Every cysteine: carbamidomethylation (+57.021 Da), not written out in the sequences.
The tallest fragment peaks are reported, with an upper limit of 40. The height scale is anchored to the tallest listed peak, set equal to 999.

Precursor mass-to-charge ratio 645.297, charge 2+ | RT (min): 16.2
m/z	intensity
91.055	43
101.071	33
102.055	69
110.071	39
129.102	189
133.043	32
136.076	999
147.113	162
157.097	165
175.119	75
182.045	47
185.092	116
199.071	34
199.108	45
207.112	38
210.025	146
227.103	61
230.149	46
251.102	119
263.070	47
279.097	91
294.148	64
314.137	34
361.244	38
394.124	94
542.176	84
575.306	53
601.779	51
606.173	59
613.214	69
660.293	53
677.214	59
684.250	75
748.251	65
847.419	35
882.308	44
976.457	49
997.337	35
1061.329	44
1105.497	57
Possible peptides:
1. SPEEDNQETLK (high, 99%)
Mods: none
Molecular formula: C52H84N14O24
Calculated mass: 1288.5783 Da
Intensity explained: 27%
Protein: Nestin (NES, A0A8C0T4N0)
Position in protein: 507-517
Species: Canis lupus
Peak annotations: 147.11 y1 | 361.24 y3 | 847.42 y7 | 976.46 y8 | 1105.50 y9 | 601.78 y10 2+ | 185.09 b2 | 314.14 b3 | 129.10 y1-H2O | 157.10 a2 | 101.07 imm(Q) | 102.06 imm(E)

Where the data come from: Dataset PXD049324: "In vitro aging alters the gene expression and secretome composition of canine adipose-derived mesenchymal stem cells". Species: Canis lupus familiaris. Experimental condition: strain: adipose-derived mesenchymal stem cells; material: secretome (conditioned culture medium); health: healthy donor; medium: serum-free DMEM low glucose, 48 h; extract: TCA/deoxycholate protein precipitation, trypsin digest. Enzymatic digestion was performed using trypsin. Measured on Q Exactive Plus.